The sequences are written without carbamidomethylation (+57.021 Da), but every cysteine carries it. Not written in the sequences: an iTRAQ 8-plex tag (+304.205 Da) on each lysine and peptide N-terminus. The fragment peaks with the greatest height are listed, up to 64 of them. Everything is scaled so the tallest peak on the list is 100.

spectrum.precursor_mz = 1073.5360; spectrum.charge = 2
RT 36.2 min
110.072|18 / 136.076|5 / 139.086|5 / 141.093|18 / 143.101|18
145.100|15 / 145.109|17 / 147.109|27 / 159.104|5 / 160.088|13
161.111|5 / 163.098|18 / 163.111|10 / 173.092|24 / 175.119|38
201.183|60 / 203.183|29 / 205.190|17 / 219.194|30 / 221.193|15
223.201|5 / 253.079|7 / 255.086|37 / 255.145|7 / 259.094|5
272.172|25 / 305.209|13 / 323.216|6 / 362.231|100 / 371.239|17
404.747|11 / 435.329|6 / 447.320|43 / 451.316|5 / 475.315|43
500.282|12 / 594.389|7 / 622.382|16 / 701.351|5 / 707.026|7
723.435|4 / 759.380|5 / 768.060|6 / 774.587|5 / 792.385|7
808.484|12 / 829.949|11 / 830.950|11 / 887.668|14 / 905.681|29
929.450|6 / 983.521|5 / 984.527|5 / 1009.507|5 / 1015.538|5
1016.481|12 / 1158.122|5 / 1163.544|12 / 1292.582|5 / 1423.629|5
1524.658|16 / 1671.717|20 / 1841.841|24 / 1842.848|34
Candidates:
- GIFTMEFSHYEEVPR | 99%
Mods: only the fixed ones | Molecular formula: C91[13C]7H144N23[15N]O28S | Calculated mass: 2145.0508 Da | Stretches of unproven order: none
Peak labels: 110.07 immonium H; 136.08 immonium Y; 175.12 y1+; 255.15 y2-NH3+; 259.09 internal-EE; 272.17 y2+; 305.21 intact tag; 362.23 b1+; 371.24 y3+; 447.32 a2+; 475.32 b2+; 500.28 y4+; 594.39 a3+; 622.38 b3+; 723.44 b4+; 759.38 b10++; 792.39 y6+; 929.45 y7+; 983.52 b6+; 984.53 b6+ isotope; 1016.48 y8+; 1163.54 y9+; 1292.58 y10+; 1423.63 y11+; 1524.66 y12+; 1671.72 y13+

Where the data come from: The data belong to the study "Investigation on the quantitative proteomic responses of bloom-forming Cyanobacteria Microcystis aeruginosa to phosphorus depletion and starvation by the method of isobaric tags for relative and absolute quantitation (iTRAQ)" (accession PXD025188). Species sampled: Microcystis aeruginosa. Sample details: strain: FACHB-905; material: cells; medium: BG-11 with varied phosphorus; time: 7 days; mixed conditions: phosphorus 5.4 mg/L (2 replicates), 0.054 mg/L (3 replicates), 0 mg/L (3 replicates); fraction: SCX fraction 10. The peptides result from digestion with trypsin. Instrument and fragmentation method: Q Exactive HF, HCD.